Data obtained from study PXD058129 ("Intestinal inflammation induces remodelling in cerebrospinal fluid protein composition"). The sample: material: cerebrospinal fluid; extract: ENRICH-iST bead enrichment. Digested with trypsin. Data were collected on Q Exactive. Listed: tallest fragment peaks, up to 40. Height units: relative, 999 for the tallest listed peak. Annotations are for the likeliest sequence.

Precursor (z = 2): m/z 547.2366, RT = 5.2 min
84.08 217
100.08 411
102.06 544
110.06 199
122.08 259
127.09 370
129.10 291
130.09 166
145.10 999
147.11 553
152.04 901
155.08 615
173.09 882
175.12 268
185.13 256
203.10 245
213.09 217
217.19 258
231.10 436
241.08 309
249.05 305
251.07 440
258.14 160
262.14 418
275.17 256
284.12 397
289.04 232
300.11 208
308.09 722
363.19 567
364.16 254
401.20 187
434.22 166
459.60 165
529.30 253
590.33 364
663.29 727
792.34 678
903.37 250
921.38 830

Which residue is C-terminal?
It is lysine (K).

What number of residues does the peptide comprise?
It has 10 residues.

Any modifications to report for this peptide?
No modification to report.

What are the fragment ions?
147.11 (y1), 275.17 (y2), 663.29 (y6), 792.34 (y7), 921.38 (y8), 173.09 (b2), 129.10 (y1-H2O), 130.09 (y1-NH3), 258.14 (y2-NH3), 903.37 (y8-H2O), 155.08 (b2-H2O), 284.12 (b3-H2O), 145.10 (a2), 203.10 (internal TE-CO), 213.09 (internal TE-H2O), 231.10 (internal TE), 84.08 (imm. K-NH3), 102.06 (imm. E)

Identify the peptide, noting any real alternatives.
#1 ATEEDGSEQK, 99%

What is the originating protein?
Antithrombin-III (Serpinc1, P32261), residues 63 to 72.

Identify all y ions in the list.
y1, y2, y6, y7 and y8.

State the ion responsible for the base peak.
The annotation at m/z 145.10 is a2, which stands for the first 2 residues (AT), charge 1+, minus CO.